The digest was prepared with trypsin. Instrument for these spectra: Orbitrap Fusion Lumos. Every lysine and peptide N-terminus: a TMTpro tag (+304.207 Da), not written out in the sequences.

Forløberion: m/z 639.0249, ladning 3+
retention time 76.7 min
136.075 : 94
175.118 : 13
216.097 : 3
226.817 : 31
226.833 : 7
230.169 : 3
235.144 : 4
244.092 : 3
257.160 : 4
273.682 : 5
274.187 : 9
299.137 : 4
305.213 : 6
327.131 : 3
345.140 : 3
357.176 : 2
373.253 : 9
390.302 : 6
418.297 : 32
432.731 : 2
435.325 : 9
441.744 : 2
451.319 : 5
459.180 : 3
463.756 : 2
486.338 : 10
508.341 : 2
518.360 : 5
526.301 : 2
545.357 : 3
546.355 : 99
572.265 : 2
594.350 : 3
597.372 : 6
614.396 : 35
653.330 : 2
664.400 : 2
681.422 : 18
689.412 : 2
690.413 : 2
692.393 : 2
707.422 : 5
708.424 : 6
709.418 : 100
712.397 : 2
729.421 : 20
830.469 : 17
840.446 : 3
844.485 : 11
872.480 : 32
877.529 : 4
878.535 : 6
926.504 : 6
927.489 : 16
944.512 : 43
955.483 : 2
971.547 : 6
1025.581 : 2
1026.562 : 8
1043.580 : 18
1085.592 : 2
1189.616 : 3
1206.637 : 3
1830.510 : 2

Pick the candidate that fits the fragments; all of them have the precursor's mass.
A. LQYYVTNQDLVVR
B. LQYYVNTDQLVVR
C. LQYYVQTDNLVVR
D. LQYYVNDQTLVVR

Choice B (LQYYVNTDQLVVR).

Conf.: near certain, 99%
Annotation: {"immonium Y": 136.075, "y1": 175.118, "internal-NT": 216.097, "internal-DQ": 244.092, "y2-NH3": 257.160, "y2": 274.187, "internal-YY-CO": 299.137, "whole tag": 305.213, "internal-YY": 327.131, "internal-TDQ": 345.140, "internal-DQL": 357.176, "y3": 373.253, "a1": 390.302, "b1": 418.297, "internal-NTDQ": 459.180, "y8-H2O++": 463.756, "y4": 486.338, "a2": 518.360, "b2": 546.355, "y5-NH3": 597.372, "y5": 614.396, "a3": 681.422, "b3-NH3": 692.393, "b3": 709.418, "y6-NH3": 712.397, "y6": 729.421, "y7": 830.469, "a4": 844.485, "b4": 872.480, "y8-H2O": 926.504, "y8-NH3": 927.489, "y8": 944.512, "b5": 971.547, "y9-NH3": 1026.562, "y9": 1043.580, "b6": 1085.592, "y10-NH3": 1189.616, "y10": 1206.637}